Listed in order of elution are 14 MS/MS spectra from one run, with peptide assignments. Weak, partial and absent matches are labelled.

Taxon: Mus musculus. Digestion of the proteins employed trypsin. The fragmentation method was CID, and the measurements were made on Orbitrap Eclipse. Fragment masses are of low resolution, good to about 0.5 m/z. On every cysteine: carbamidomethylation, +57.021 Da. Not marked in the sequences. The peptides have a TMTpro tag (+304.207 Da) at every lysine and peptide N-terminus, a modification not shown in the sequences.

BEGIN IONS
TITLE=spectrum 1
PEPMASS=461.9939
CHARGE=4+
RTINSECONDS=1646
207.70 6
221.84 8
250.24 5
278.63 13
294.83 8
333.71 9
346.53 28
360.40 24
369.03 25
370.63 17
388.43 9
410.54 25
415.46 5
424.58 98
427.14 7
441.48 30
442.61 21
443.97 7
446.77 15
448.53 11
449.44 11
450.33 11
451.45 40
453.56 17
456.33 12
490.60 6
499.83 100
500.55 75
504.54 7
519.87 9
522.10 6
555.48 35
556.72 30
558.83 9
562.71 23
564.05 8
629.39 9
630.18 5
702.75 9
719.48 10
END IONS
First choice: HGGYQPSD[-18.0106]EHK (confidence 45%); alternatively HGGYQPS[-18.0106]DEHK (confidence 25%); alternatively HGGYQPSDE[-18.0106]HK (confidence 20%)
These differ only in where the modification sits.
Protein match: Creatine kinase B-type (Ckb, Q04447)
Taxon: Mus musculus
Labelled peaks, assuming the first: 499.83 is y6++, 424.58 is b5++, 451.45 is y1 or y5++, 360.40 is b4++, 719.48 is b4, 702.75 is y10++, 629.39 is b9++, 221.84 is b1++, 564.05 is y7++, 415.46 is b5-H2O++, 250.24 is b2++

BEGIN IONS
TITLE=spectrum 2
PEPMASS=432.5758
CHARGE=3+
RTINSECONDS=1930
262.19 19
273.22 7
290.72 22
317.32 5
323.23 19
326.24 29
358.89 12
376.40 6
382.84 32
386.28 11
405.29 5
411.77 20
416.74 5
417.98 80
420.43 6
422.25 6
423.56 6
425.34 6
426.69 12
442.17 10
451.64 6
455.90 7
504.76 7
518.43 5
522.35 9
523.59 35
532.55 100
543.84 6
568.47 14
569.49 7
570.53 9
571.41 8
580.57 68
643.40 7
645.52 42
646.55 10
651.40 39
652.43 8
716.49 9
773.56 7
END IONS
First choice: AGVLAGHD[-18.0106]NR (confidence 85%)
Error: -0.8 ppm
Labelled peaks: 532.55 is b3, 645.52 is b4, 651.40 is y6, 382.84 is y7++, 326.24 is y6++, 290.72 is y5++, 262.19 is y4++, 426.69 is prec-H2O+++, 358.89 is b5++, 386.28 is y3, 646.55 is b4 iso1, 716.49 is b5, 652.43 is y6 iso1, 773.56 is b6, 455.90 is b7++, 376.40 is b1, 317.32 is y6-H2O++, 405.29 is a2

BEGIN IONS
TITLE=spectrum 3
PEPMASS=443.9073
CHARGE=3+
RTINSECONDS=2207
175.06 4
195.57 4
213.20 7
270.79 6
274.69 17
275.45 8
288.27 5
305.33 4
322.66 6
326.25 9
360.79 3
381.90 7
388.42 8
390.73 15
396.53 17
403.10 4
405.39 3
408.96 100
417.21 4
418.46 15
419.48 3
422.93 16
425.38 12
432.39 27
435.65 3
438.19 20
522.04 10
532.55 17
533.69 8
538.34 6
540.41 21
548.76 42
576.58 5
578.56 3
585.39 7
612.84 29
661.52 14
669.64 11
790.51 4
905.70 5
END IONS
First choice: INEEDHLR (confidence 99%)
Error: -0.6 ppm
Protein match: Creatine kinase B-type (Ckb, Q04447)
Taxon: Mus musculus
Cleavage: one end was not made by the enzyme
Labelled peaks: 540.41 is y4, 438.19 is prec-H2O+++, 532.55 is b2, 418.46 is b1, 661.52 is b3, 425.38 is y3, 522.04 is b6++, 326.25 is y5-H2O++, 213.20 is y3++, 270.79 is y4++, 288.27 is y2, 905.70 is b5, 790.51 is b4, 419.48 is b1 iso1, 578.56 is b7++

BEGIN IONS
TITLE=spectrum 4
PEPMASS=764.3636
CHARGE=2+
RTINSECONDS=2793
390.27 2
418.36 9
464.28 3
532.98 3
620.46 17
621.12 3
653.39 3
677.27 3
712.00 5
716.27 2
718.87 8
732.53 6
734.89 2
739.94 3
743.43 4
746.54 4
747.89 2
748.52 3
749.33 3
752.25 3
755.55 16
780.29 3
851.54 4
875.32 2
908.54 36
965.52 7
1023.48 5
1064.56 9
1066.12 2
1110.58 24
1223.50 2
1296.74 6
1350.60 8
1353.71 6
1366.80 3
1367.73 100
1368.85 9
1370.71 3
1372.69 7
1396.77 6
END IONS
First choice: LSDCANVCER (confidence 99%)
Error: -1.0 ppm
Protein match: Beta-crystallin A2 (Cryba2, Q9JJV1)
Taxon: Mus musculus
Cleavage: one end was not made by the enzyme
Labelled peaks: 908.54 is y7, 1110.58 is y9, 620.46 is b3, 755.55 is prec-H2O++, 1064.56 is b7, 418.36 is b1, 965.52 is b6, 1353.71 is b9, 1023.48 is y8, 851.54 is b5, 464.28 is y3, 748.52 is y6

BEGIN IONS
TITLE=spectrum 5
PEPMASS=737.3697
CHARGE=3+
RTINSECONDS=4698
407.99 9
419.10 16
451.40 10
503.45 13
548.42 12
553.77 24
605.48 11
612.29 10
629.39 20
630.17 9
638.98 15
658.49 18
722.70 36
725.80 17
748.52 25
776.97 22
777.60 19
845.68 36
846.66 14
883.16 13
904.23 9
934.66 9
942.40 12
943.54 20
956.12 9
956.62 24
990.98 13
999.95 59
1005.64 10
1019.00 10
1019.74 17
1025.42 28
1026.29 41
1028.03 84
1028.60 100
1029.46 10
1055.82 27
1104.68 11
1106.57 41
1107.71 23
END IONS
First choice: VEGGTWAVYERPNFSGH (confidence 99%)
Error: -0.2 ppm
Protein match: Gamma-crystallin S (Crygs, O35486)
Taxon: Mus musculus
Cleavage: one end was not made by the enzyme
Labelled peaks: 1028.03 is b16++, 999.95 is b15++, 1106.57 is y9, 748.52 is b5, 553.77 is y9++, 1107.71 is y9 iso1, 776.97 is b11++, 943.54 is y8, 629.39 is b4-H2O, 658.49 is y6, 638.98 is y11++, 1104.68 is b8, 1005.64 is b7, 904.23 is y16++, 956.12 is b14++, 934.66 is b6, 407.99 is y7++

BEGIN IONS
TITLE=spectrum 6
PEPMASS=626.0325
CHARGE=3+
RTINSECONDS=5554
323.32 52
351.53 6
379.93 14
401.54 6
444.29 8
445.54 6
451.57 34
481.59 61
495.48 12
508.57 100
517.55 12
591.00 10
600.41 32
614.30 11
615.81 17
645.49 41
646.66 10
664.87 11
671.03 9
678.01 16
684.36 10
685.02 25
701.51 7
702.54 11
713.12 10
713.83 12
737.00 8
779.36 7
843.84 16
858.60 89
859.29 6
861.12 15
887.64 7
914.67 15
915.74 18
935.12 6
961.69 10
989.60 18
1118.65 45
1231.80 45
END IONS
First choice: VLED[-18.0106]FVEIHGK (confidence 85%)
Error: +0.3 ppm
Protein match: Alpha-crystallin A chain (Cryaa, P24622)
Taxon: Mus musculus
Labelled peaks: 508.57 is y2, 323.32 is y3++, 1231.80 is b8, 1118.65 is b7, 645.49 is y3, 451.57 is y1, 685.02 is b9++, 989.60 is b6, 615.81 is y8++, 379.93 is y4++, 517.55 is b2, 495.48 is b6++, 713.83 is b10++, 444.29 is y5++, 737.00 is y10++, 887.64 is y5

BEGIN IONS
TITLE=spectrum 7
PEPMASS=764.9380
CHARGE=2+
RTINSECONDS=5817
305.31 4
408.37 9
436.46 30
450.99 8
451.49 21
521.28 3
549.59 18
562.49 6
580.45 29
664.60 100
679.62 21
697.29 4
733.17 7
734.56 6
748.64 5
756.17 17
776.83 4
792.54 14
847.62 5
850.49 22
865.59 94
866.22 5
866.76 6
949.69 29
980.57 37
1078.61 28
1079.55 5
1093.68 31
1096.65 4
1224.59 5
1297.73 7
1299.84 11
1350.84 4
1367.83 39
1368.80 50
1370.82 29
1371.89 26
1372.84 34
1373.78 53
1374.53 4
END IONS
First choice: MIDWVEK (confidence 99%)
Error: -0.1 ppm
Protein match: ATP synthase peripheral stalk subunit b, mitochondrial (Atp5pb, Q9CQQ7)
Taxon: Mus musculus
Cleavage: one end was not made by the enzyme
Labelled peaks: 664.60 is b3, 865.59 is y4, 980.57 is y5, 1093.68 is y6, 436.46 is b1, 580.45 is y2, 949.69 is b5, 1078.61 is b6, 850.49 is b4, 679.62 is y3, 451.49 is y1, 549.59 is b2, 756.17 is prec-H2O++, 408.37 is a1, 562.49 is y2-H2O, 1079.55 is b6 iso1, 847.62 is y4-H2O, 521.28 is a2

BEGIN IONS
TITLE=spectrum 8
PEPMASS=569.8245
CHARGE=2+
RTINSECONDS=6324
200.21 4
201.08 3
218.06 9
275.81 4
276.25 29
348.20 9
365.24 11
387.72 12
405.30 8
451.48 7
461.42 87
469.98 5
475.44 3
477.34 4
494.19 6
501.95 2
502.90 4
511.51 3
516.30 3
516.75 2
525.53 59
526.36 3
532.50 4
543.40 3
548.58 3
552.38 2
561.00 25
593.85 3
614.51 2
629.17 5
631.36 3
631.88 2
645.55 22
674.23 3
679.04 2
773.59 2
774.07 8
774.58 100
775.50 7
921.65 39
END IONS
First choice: GLGLEFQA (confidence 99%)
Error: -0.9 ppm
Protein match: Non-selective voltage-gated ion channel VDAC1 (Vdac1, Q60932)
Taxon: Mus musculus
Cleavage: one end was not made by the enzyme
Labelled peaks: 774.58 is b5, 921.65 is b6, 561.00 is prec-H2O++, 645.55 is b4, 365.24 is y3, 348.20 is y3-NH3, 218.06 is y2, 775.50 is b5 iso1, 200.21 is y2-H2O, 532.50 is b3, 477.34 is y4-NH3, 475.44 is b2

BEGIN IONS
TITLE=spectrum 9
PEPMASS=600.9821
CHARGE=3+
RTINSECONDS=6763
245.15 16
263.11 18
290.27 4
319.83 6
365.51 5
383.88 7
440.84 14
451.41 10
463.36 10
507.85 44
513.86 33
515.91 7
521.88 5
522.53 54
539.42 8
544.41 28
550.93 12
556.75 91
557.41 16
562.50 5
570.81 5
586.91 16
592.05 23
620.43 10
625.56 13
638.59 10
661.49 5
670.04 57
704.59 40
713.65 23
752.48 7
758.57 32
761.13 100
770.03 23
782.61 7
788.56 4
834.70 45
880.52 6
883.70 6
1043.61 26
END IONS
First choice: SFVQNYPVVSIED (confidence 99%)
Error: -1.2 ppm
Protein match: Alpha-enolase (Eno1, P17182)
Taxon: Mus musculus
Cleavage: one end was not made by the enzyme
Labelled peaks: 761.13 is b11-H2O++, 670.04 is b9++, 522.53 is b6++, 834.70 is b12++, 704.59 is b10-H2O++, 758.57 is y7, 544.41 is y5-H2O, 1043.61 is b6, 713.65 is b10++, 770.03 is b11++, 263.11 is y2, 245.15 is y2-H2O, 440.84 is b5++, 620.43 is b8++ or b3-H2O, 463.36 is y4, 638.59 is b3, 539.42 is b2, 383.88 is b4++, 319.83 is b3++, 880.52 is b5, 661.49 is y6, 570.81 is b7++

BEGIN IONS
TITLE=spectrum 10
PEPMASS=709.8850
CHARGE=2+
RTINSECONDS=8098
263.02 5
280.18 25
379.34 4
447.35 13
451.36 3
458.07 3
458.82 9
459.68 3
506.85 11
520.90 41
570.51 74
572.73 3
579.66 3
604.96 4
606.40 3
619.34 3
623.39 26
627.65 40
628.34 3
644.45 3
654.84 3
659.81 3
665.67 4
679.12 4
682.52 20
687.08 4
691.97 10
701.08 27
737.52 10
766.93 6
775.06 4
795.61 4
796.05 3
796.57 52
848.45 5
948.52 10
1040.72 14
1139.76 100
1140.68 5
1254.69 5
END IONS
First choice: TYINPFVNF (confidence 99%)
Error: -0.8 ppm
Protein match: Protein transport protein Sec24A (Sec24a, Q3U2P1)
Taxon: Mus musculus
Cleavage: one end was not made by the enzyme
Labelled peaks: 1139.76 is b7, 796.57 is b4, 701.08 is prec-H2O++, 623.39 is y5, 280.18 is y2, 682.52 is b3, 1040.72 is b6, 737.52 is y6, 1140.68 is b7 iso1, 379.34 is y3, 606.40 is y5-NH3

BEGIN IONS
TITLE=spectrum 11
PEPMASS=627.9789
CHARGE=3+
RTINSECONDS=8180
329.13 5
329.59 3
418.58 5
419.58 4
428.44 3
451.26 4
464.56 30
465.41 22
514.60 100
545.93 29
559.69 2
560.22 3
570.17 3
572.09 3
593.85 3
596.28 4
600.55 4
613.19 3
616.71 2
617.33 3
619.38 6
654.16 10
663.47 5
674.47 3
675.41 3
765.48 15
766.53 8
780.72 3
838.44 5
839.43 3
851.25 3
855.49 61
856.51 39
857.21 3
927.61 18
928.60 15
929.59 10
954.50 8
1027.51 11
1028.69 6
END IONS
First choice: FPSEYVPTVFDNY (confidence 85%)
Error: -0.5 ppm
Protein match: Cell division control protein 42 homolog (Cdc42, P60766)
Taxon: Mus musculus
Cleavage: one end was not made by the enzyme
Labelled peaks: 514.60 is b6++, 855.49 is y7, 856.51 is y7 iso1, 765.48 is b4, 1027.51 is b6, 654.16 is b9-H2O++, 766.53 is b4 iso1, 954.50 is y8, 1028.69 is b6 iso1, 838.44 is y7-NH3, 839.43 is y7-NH3 iso1

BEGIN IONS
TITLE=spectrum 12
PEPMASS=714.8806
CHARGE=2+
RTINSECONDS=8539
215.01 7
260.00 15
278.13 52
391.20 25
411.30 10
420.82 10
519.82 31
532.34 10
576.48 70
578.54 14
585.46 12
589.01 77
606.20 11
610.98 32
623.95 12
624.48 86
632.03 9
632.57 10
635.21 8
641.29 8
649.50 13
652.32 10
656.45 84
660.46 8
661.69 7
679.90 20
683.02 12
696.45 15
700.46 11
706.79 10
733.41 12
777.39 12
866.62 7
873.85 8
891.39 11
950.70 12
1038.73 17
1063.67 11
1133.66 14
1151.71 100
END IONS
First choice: MVEINFLCV (confidence 99%)
Error: -0.8 ppm
Cleavage: one end was not made by the enzyme
Labelled peaks: 1151.71 is b7, 278.13 is y2, 391.20 is y3, 1038.73 is b6, 260.00 is y2-H2O, 1133.66 is b7-H2O, 777.39 is b4, 891.39 is b5, 652.32 is y5, 635.21 is y5-NH3

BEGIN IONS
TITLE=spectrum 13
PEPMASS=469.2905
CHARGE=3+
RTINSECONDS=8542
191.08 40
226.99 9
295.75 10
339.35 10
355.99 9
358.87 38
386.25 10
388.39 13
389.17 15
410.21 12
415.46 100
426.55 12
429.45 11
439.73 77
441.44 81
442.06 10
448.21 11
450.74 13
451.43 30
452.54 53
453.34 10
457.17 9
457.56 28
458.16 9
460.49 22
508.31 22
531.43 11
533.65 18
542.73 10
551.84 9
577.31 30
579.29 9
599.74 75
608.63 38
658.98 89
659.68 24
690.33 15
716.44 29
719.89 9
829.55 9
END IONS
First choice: LIGQIVSSITA (confidence 90%)
Error: -1.1 ppm
Cleavage: one end was not made by the enzyme
Labelled peaks: 415.46 is b5++, 658.98 is b10++, 191.08 is y2, 358.87 is b4++, 608.63 is b9++, 577.31 is y6, 716.44 is b4, 508.31 is b7++, 690.33 is y7, 531.43 is b2, 829.55 is b5, 551.84 is b8++

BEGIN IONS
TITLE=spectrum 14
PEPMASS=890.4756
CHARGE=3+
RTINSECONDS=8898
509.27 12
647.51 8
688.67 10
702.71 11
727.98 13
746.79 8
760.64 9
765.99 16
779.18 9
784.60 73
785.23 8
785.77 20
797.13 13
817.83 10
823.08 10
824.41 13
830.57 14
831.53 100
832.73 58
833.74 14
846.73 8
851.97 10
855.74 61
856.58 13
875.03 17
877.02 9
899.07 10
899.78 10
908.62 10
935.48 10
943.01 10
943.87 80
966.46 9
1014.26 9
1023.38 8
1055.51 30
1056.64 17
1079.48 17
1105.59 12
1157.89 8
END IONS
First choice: ALNVEPD[-18.0106]GTGLTCSLAPNILSQL (confidence 15%); alternatively ALNVEPDGTGLT[-18.0106]CSLAPNILSQL (confidence 10%); alternatively ALNVEPDGT[-18.0106]GLTCSLAPNILSQL (confidence 10%)
These differ only in where the modification sits.
Labelled peaks, assuming the first: 831.53 is b5, 943.87 is b16++, 784.60 is y7, 855.74 is y8, 1055.51 is y10, 1056.64 is y10 iso1, 727.98 is b12++, 856.58 is y8 iso1, 1105.59 is b19++, 702.71 is b4, 899.07 is b15-H2O++